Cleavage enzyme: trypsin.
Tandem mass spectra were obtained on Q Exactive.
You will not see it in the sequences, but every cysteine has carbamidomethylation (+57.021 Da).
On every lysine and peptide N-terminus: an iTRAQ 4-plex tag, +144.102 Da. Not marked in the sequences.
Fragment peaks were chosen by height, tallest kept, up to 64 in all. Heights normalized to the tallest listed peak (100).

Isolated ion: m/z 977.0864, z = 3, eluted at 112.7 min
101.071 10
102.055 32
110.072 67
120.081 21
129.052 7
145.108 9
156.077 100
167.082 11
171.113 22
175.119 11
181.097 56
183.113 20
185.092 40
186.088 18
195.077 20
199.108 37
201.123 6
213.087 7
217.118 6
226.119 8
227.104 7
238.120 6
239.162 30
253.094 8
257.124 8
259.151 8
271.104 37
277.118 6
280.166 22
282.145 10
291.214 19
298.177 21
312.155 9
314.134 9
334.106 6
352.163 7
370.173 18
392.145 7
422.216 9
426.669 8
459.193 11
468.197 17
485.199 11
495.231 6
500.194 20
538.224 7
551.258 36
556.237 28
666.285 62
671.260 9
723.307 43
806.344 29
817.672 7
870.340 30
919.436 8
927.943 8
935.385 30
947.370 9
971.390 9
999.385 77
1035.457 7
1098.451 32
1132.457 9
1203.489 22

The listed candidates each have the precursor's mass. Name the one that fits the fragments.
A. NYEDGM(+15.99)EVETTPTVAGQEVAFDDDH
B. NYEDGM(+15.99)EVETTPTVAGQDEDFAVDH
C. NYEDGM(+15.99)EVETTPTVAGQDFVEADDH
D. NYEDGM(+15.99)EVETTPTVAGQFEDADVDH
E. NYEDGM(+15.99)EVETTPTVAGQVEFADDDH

D, that is, NYEDGM(+15.99)EVETTPTVAGQFEDADVDH. Ion matches (b and y): 14 for A, 15 for B, 14 for C, 18 for D and 14 for E.

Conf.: firm, 99%
Labelled peaks:
| m/z | ion |
|---|---|
| 156.077 | y1 |
| 271.104 | y2 |
| 370.173 | y3 |
| 485.199 | y4 |
| 556.237 | y5 |
| 671.260 | y6 |
| 947.370 | y8 |
| 538.224 | y9++ |
| 1132.457 | y10 |
| 1203.489 | y11 |
| 259.151 | b1 |
| 422.216 | b2 |
| 551.258 | b3 |
| 666.285 | b4 |
| 723.307 | b5 |
| 870.340 | b6 |
| 999.385 | b7 |
| 1098.451 | b8 |
| 253.094 | y2-H2O |
| 352.163 | y3-H2O |
| 806.344 | b6-CH4SO |
| 935.385 | b7-CH4SO |
| 971.390 | a7 |
| 171.113 | int. VA |
| 181.097 | int. TP-H2O |
| 183.113 | int. TV-H2O |
| 186.088 | int. GQ |
| 199.108 | int. TP |
| 201.123 | int. TV |
| 257.124 | int. AGQ |
| 277.118 | int. FE |
| 280.166 | int. PTV-H2O |
| 298.177 | int. PTV |
| 334.106 | int. GM(+15.99)E |
| 392.145 | int. FED |
| 101.071 | Q immonium |
| 102.055 | E immonium |
| 110.072 | H immonium |
| 120.081 | F immonium |
| 145.108 | cleaved tag |